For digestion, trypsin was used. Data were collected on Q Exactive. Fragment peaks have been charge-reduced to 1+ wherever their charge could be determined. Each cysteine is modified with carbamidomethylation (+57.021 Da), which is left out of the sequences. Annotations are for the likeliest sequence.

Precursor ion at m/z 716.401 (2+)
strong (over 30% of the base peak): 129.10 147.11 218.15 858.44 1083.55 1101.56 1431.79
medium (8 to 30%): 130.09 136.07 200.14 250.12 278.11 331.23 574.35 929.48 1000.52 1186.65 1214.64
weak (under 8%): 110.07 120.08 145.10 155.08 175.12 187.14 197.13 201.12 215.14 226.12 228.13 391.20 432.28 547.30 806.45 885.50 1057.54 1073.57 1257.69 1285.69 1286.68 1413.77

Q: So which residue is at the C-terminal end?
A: Lysine, i.e. K.

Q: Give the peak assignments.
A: 129.10 y1-H2O, 130.09 y1-NH3, 136.07 immonium Y, 147.11 y1, 187.14 int. TL-CO, 197.13 int. PV, 200.14 y2-H2O, 201.12 y2-NH3, 215.14 int. TL, 218.15 y2, 250.12 a2, 278.11 b2, 331.23 y3, 391.20 b3, 432.28 y4, 547.30 b4, 574.35 y6, 858.44 b7, 885.50 y9, 929.48 b8, 1000.52 b9, 1073.57 a10, 1083.55 b10-H2O, 1101.56 b10, 1186.65 a11, 1214.64 b11, 1257.69 a12, 1285.69 b12, 1431.79 p

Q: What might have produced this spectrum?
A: NYLRPVDAATLAK
Probability: 0.99